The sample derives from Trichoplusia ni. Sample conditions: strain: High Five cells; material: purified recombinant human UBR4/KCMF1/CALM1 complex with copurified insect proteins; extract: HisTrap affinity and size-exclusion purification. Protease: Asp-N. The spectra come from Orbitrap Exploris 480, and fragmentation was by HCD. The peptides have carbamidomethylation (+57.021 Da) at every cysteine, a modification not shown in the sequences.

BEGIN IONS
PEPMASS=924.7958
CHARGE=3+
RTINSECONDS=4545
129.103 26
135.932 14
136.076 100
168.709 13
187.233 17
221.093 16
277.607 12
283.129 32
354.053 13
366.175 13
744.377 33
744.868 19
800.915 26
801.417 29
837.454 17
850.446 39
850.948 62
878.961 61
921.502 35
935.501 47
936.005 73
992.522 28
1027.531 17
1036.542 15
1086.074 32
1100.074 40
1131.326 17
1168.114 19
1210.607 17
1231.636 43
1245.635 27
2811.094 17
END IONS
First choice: GSGRTFGRPISGQGEIVGINSQYGAYT
Confidence: good
Other candidates: none
Modified residues: none; Molecular formula: C120H186N36O40; Monoisotopic mass: 2771.3627 Da; Backbone bonds with an ion: 8 of 26; Protein match: Stromal cell-derived factor 2 (LOC113492843, A0A7E5VDG0); Location: 173-199; Organism: Trichoplusia ni; Measured neutral mass: 2771.366 Da; Termini: one end was not made by the enzyme; Stretches of unproven order: G1-E15, S21-Q22, Y23-A25, Y26-T27
Peak labels: y2 283.13; b15++ 744.38; b16++ 800.92; b17++ 850.45; b18++ 878.96; b19++ 935.50; b20++ 992.52; b22++ 1100.07; b25++ 1245.64; b8-H2O 801.42; b21-NH3++ 1027.53; internal YG 221.09; immonium Y 136.08; b17++ iso1 850.95; b19++ iso1 936.01